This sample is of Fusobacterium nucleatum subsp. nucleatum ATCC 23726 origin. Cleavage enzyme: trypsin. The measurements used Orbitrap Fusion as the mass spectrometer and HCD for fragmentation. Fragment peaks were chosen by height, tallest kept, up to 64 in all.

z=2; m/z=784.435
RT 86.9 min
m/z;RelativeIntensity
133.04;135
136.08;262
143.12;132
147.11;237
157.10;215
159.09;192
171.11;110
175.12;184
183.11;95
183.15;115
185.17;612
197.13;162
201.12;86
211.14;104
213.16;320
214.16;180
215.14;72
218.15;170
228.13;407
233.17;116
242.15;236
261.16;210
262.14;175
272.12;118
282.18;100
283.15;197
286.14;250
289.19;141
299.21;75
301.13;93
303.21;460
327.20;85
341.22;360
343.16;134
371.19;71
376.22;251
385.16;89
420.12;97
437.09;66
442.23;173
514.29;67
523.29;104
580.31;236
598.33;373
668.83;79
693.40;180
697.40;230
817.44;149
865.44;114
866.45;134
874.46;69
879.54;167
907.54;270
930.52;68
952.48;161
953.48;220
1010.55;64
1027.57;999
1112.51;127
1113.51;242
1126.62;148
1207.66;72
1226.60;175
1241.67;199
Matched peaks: nothing assigned
Sequence: unidentified
Measured neutral mass: 1566.855 Da